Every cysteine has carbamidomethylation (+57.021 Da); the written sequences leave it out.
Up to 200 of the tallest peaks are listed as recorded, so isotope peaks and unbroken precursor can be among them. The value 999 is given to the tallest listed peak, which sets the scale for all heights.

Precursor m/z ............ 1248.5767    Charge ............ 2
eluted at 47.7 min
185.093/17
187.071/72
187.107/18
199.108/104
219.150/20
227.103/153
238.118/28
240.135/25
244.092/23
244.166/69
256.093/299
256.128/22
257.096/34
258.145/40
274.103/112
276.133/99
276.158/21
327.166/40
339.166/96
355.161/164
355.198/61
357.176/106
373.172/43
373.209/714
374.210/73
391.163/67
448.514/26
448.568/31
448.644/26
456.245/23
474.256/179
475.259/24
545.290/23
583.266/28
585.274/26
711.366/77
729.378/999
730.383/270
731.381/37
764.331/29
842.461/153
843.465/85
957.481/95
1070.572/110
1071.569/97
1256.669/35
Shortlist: {"DASVFQDESNM(ox)SVLDIPSATPEK": "99%"}
Mods: oxidation on M11
Molecular formula: C105H166N26O42S
Calculated monoisotopic mass: 2495.1374 Da
Mass error: +0.6 ppm
Source protein: Transcription initiation factor TFIID subunit 1 (TAF1, P21675)
Location: 1682-1704
Organism: Homo sapiens
Residues whose order the peaks leave open: D1-A2, F5-M11, S12-V13, P17-S18, E22-K23
Identified fragments: 276.158 -> y2 +EK, 373.209 -> y3 +P, 474.256 -> y4 +T, 545.290 -> y5 +A, 729.378 -> y7 +PS, 842.461 -> y8 +I, 957.481 -> y9 +D, 1070.572 -> y10 +L, 1256.669 -> y12 +SV, 187.071 -> b2 +DA, 274.103 -> b3 +S, 373.172 -> b4 +V, 258.145 -> y2-H2O, 355.198 -> y3-H2O, 456.245 -> y4-H2O, 711.366 -> y7-H2O, 256.093 -> b3-H2O, 355.161 -> b4-H2O, 185.093 -> internal PS, 187.107 -> internal SV, 199.108 -> internal TP, 227.103 -> internal PE, 238.118 -> internal PSA-H2O, 244.092 -> internal QD, 256.128 -> internal PSA, 276.133 -> internal FQ, 357.176 -> internal PSAT, 391.163 -> internal FQD, 257.096 -> b3-H2O isotope, 374.210 -> y3 isotope, 475.259 -> y4 isotope, 730.383 -> y7 isotope, 731.381 -> y7 2nd isotope, 843.465 -> y8 isotope, 1071.569 -> y10 isotope

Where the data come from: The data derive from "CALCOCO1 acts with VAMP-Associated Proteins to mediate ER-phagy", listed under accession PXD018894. Source species: Homo sapiens. The study asks which proteins interact with the autophagy receptor CALCOCO1 and how it mediates ER-phagy. EGFP-CALCOCO1 was immunoprecipitated from stably expressing HEK293 cells and bound proteins were identified by mass spectrometry, filtered against a GFP control pull-down. Sample conditions: strain: Flp-In T-REx HEK293; material: cell lysate; genotype: stable expression of EGFP-CALCOCO1; treatment: bait: EGFP-CALCOCO1; extract: GFP immunoprecipitate. The digestion used trypsin. Precursors were fragmented using HCD; instrument: Q Exactive.